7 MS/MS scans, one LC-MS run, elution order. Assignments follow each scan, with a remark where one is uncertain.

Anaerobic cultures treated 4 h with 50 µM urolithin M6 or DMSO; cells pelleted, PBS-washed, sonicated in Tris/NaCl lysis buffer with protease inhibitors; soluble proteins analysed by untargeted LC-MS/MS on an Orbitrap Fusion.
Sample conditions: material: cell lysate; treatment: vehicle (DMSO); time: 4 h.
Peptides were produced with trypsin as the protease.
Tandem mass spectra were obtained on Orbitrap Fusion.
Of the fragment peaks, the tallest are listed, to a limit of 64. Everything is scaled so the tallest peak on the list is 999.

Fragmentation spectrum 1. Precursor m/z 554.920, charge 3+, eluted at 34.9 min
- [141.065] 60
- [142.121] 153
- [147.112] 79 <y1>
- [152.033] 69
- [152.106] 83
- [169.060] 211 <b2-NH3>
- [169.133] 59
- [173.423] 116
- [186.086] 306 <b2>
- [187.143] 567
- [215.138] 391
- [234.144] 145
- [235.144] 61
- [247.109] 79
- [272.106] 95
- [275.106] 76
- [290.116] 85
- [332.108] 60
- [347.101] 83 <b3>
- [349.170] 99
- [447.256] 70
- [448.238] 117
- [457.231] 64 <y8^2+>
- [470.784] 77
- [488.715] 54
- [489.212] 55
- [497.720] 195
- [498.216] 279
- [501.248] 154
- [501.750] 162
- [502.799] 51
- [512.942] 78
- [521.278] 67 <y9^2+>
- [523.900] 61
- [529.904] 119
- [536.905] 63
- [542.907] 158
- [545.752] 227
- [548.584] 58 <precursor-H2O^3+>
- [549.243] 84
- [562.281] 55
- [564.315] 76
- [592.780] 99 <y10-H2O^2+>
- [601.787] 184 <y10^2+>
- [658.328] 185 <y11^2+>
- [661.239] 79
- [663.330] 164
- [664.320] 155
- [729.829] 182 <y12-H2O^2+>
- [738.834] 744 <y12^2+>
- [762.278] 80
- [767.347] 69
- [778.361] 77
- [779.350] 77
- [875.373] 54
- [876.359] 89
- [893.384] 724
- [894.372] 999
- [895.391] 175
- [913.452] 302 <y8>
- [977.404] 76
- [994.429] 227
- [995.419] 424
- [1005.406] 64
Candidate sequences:
1. GQC[+58.0055]LC[+58.0055]KPGSVKC[+58.0055]HK isolated at M+1, probability 70%
2. something else, probability 30%

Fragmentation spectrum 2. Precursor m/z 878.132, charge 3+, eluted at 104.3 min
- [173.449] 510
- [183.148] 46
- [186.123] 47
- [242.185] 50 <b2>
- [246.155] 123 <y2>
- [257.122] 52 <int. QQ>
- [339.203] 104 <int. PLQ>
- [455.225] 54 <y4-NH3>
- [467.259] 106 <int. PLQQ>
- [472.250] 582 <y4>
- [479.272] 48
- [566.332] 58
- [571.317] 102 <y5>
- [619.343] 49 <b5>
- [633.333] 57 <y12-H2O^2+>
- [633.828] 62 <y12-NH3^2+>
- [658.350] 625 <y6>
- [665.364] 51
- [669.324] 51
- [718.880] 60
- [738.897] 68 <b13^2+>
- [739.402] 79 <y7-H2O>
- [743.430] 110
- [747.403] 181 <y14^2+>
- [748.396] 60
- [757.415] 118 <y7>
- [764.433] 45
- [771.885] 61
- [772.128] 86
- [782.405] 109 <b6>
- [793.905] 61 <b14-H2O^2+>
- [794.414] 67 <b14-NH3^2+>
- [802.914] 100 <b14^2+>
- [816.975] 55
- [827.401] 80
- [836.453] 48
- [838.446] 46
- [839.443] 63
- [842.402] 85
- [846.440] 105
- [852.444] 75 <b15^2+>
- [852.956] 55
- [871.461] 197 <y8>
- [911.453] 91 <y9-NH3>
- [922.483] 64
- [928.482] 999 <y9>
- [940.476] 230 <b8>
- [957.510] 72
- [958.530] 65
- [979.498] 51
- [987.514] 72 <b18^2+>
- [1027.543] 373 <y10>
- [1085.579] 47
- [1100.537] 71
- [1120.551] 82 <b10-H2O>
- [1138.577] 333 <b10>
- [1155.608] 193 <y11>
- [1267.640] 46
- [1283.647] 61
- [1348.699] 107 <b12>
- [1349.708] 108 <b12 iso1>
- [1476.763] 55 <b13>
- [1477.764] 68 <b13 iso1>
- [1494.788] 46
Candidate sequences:
1. IKVDYYGTPTPLQQVGNVSVPEAR isolated at M+1, probability 50%
2. LKVDYYGTPTPLQQVGNVSVPEAR isolated at M+1, probability 50%
Leucine and isoleucine cannot be told apart here.

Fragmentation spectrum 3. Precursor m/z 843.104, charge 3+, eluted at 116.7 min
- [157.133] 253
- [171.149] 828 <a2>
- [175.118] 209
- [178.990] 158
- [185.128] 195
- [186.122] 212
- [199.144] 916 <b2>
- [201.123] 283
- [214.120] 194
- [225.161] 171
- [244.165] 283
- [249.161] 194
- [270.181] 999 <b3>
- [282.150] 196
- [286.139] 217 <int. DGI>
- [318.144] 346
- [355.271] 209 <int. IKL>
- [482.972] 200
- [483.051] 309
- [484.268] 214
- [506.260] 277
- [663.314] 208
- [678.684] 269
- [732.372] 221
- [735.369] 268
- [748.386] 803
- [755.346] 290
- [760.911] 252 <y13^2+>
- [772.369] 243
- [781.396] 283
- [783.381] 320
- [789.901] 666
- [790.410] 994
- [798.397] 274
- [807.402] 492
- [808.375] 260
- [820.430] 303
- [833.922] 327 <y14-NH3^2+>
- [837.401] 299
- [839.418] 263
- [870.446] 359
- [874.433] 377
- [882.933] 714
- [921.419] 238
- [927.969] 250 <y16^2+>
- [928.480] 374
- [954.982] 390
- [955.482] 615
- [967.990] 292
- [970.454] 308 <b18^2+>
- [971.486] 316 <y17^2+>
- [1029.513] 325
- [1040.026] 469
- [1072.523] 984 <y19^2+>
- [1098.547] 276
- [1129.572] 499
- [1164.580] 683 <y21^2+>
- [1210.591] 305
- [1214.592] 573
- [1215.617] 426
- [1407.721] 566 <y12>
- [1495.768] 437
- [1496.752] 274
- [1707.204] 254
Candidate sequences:
1. VVALSDSNGYIYDEDGIKLDIVK isolated at M+1, probability 90%
Modified residues: none
Molecular formula: C113H180N26O39

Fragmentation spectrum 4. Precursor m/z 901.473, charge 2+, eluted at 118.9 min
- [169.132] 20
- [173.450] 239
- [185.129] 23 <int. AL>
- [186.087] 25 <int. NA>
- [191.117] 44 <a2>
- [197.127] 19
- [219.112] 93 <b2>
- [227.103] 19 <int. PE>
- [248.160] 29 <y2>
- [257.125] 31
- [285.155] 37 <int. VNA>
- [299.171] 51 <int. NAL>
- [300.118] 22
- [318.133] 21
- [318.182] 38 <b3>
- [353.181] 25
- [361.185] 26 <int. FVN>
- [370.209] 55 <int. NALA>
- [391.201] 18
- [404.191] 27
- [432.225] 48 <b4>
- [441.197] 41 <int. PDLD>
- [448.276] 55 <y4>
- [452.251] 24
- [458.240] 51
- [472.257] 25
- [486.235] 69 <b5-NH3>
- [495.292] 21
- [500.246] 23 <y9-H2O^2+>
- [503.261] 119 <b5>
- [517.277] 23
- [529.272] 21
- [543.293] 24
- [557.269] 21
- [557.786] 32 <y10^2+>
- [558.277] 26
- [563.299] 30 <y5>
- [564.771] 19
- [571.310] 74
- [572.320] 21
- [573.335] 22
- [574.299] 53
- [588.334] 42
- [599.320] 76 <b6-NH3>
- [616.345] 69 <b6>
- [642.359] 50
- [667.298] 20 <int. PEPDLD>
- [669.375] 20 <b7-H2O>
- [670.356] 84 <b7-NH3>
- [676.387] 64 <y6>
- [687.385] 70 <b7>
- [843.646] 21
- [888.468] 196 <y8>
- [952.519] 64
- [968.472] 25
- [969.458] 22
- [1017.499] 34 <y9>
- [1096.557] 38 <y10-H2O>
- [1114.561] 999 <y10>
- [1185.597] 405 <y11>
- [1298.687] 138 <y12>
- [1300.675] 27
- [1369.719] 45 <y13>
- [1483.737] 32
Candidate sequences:
1. AFVNALAPEPDLDSLTK isolated at M+1, probability 99%
Modified residues: none
Molecular formula: C81H129N19O27

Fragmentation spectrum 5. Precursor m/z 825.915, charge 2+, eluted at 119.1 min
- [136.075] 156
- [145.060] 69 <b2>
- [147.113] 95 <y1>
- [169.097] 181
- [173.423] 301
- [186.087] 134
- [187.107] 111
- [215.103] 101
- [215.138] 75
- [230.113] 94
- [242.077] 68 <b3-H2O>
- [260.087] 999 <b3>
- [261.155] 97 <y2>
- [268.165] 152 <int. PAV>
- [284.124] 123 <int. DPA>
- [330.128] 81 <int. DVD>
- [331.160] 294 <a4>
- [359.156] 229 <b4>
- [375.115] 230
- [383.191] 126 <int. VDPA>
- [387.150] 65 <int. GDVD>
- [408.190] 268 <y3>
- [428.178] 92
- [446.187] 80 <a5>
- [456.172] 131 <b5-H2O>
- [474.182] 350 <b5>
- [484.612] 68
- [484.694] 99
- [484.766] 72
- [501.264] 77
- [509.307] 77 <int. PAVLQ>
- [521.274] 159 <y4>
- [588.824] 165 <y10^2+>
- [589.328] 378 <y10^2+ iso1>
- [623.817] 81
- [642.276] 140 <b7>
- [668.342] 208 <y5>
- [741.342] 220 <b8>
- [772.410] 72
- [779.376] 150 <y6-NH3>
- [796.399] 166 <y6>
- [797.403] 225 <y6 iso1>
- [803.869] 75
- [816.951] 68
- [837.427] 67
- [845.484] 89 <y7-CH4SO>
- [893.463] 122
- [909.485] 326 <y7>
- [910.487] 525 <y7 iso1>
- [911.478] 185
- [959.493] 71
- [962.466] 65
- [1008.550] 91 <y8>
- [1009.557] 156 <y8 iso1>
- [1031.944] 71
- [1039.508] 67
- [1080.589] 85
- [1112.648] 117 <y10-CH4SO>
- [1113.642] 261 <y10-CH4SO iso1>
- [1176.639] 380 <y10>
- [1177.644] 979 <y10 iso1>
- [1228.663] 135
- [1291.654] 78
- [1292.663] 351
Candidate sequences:
1. SGDVDPAVLQFIM[Oxidation]NK isolated at M+1, probability 99%
Modified residues: oxidation on M13
Molecular formula: C72H116N18O24S

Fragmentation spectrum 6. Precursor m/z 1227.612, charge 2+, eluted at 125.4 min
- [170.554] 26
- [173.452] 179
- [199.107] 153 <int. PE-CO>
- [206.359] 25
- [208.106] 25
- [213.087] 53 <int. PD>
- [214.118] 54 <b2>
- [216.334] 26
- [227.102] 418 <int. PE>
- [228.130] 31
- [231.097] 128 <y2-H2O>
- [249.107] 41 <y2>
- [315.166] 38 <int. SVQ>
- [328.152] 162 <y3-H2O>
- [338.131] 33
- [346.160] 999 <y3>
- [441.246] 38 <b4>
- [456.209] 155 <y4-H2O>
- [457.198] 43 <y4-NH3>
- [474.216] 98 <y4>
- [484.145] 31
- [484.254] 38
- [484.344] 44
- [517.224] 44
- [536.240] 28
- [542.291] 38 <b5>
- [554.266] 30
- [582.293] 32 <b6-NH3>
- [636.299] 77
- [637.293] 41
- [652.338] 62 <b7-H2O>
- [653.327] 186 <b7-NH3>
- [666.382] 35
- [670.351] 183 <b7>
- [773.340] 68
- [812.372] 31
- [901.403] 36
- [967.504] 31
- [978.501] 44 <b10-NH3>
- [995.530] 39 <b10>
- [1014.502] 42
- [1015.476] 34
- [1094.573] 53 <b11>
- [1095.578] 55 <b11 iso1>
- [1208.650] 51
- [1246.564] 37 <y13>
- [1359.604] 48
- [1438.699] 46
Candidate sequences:
1. NVNLTGAPDIVLGANAASDSVQPET isolated at M+1, probability 90%
Modified residues: none
Molecular formula: C103H169N29O40

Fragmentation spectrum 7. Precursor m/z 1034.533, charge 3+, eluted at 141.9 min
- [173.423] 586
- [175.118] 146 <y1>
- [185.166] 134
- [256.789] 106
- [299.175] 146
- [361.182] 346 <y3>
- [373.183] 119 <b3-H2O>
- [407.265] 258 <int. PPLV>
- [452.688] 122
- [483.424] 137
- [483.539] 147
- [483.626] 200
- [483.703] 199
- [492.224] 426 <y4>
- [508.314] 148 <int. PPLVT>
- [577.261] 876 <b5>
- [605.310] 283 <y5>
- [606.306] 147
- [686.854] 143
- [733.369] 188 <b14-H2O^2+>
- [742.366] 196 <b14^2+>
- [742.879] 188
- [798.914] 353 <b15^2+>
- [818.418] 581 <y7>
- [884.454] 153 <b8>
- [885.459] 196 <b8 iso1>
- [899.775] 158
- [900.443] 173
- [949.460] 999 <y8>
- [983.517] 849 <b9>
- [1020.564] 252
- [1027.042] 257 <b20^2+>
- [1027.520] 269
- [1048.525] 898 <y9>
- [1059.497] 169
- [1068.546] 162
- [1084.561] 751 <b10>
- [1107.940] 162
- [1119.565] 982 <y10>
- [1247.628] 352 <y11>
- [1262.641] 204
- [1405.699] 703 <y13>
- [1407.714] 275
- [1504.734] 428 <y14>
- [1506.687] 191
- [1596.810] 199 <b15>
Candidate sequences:
1. KDFGEPPLVTPSSQIVGTQAVMNVIMGER isolated at M+1, probability 99%
Modified residues: none
Molecular formula: C135H222N36O43S2